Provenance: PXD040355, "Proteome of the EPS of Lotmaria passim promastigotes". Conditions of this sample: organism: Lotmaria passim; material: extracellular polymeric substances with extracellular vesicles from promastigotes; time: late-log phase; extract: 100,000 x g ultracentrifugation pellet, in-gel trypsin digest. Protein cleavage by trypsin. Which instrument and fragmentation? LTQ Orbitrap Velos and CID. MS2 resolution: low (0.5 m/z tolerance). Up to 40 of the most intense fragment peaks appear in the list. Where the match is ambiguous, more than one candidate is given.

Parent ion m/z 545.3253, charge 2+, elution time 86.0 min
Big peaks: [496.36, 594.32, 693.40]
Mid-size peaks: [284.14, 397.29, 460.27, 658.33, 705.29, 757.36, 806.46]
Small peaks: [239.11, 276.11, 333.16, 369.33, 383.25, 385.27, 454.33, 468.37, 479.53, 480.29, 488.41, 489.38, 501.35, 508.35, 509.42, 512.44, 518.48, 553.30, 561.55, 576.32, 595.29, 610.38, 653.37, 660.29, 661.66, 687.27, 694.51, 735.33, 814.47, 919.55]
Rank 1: AVILVGGFGTR (confidence 99%)
Formula: C50H84N14O13
Precursor mass error: +1.7 ppm
Intensity explained: 74%
Bond coverage: 8 of 10
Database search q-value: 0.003
Residues whose order the peaks leave open: A1-V2, T10-R11
Identified fragments: y2 at 276.11, b3 at 284.14, y3 at 333.16, a4 at 369.33, b4 at 397.29, y9^2+ at 460.27, a5 at 468.37, y4 at 480.29, b5 at 496.36, b6 at 553.30, y6-H2O at 576.32, y6 at 594.32, y6 isotope at 595.29, b7 at 610.38, y7 at 693.40, y7 isotope at 694.51, b8 at 757.36, y8 at 806.46, b9 at 814.47, y9 at 919.55